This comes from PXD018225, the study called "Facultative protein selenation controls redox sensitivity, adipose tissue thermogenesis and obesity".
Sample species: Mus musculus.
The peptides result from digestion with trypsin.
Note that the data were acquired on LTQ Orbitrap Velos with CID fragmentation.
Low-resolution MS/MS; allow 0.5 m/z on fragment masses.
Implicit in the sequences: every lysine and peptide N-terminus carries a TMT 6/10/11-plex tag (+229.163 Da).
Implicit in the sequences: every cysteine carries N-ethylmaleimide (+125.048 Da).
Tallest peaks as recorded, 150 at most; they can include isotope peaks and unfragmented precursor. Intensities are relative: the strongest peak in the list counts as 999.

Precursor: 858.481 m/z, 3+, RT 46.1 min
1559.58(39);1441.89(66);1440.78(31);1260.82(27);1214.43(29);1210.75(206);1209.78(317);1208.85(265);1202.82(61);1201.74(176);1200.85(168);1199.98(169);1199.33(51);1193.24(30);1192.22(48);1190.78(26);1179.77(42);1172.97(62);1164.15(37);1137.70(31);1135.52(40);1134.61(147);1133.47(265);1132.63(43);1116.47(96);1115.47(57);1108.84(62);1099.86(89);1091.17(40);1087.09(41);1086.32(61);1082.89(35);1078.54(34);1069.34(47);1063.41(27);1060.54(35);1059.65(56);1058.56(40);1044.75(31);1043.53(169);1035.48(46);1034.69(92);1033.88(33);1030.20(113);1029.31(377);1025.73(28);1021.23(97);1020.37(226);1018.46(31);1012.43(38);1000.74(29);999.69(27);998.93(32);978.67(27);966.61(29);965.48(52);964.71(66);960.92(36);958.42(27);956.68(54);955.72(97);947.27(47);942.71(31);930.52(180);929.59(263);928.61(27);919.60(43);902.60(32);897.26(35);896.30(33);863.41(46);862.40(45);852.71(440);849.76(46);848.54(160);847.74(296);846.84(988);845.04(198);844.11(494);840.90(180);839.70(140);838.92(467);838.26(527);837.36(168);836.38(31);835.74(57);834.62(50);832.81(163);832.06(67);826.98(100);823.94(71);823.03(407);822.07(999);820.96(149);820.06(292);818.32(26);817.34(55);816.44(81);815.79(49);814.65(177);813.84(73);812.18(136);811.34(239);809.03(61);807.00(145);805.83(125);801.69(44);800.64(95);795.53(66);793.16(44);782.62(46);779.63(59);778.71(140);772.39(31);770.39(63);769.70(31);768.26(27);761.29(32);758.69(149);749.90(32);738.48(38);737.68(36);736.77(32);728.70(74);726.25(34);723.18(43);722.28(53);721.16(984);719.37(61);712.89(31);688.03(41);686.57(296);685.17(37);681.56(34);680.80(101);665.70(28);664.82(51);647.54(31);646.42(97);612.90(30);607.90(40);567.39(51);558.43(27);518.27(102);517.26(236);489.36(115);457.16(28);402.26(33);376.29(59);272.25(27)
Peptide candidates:
1. ATDETDRDIIREPLTELK (0.99)
Mods: only the fixed ones
Chemical formula: C105[13C]8H191N27[15N]2O38
Monoisotopic mass: 2572.4114 Da
Explained intensity: 27%
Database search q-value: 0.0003
Order not fixed by the main ion series: A1-T2, T5-D6, I9-R11, P13-E16
Peak assignments:
376.29: y1
489.36: y2
929.59: y6
1058.56: y7
1440.78: y10
721.16: y10²⁺
778.71: y11²⁺
1029.31: y15²⁺
686.57: y15³⁺
402.26: b2
517.26: b3
646.42: b4
862.40: b6
1018.46: b7
1133.47: b8
1043.53: b16²⁺
1099.86: b17²⁺
955.72: y14-H2O²⁺
1116.47: b8-NH3
758.69: b11²⁺ or y17³⁺
852.71: parent-H2O³⁺
518.27: b3 13C
647.54: b4 13C
930.52: y6 13C
1134.61: b8 13C